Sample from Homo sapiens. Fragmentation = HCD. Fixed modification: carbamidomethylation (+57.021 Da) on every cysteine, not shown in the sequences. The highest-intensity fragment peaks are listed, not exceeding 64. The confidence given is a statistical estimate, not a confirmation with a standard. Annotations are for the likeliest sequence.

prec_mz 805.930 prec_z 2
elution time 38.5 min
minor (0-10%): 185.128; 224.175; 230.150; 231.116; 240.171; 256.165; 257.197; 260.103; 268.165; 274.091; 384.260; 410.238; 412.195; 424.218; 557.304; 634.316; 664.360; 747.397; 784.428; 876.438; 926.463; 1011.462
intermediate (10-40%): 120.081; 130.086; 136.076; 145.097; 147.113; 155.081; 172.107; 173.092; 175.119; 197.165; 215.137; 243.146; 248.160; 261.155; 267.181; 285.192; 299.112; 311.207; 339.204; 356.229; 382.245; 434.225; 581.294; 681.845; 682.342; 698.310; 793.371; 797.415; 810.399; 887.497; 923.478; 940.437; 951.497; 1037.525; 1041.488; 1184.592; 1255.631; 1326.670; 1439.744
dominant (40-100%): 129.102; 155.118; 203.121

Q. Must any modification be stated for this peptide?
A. Yes; carbamylation on the N-terminus.

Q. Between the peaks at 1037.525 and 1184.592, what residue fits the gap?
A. Difference 147.067, in line with phenylalanine (F) (residue mass 147.068).

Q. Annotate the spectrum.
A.
| m/z | ion |
|---|---|
| 120.081 | immonium F |
| 129.102 | y1-18 |
| 130.086 | y1-17 |
| 147.113 | y1 |
| 172.107 | b1 |
| 185.128 | int IA |
| 230.150 | y2-18 |
| 248.160 | y2 |
| 256.165 | int IAA |
| 257.197 | a2 |
| 267.181 | b2-18 |
| 268.165 | b2-17 |
| 285.192 | b2 |
| 339.204 | b3-17 |
| 356.229 | b3 |
| 410.238 | b4-17 |
| 434.225 | y4 |
| 557.304 | b5-17 |
| 581.294 | y5 |
| 682.342 | y6 |
| 784.428 | b7-17 |
| 793.371 | y7-17 |
| 797.415 | precursor-17^2 |
| 810.399 | y7 |
| 923.478 | y8 |
| 1037.525 | y9 |
| 1184.592 | y10 |
| 1255.631 | y11 |
| 1326.670 | y12 |
| 1439.744 | y13 |

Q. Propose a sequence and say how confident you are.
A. [+43.0058]-KIAAFNIQTFGETK
ID confidence: near certain

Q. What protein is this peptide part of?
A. Deoxyribonuclease-1 (DNASE1, P24855), residues 24 to 37.

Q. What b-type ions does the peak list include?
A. b1, b2 and b3.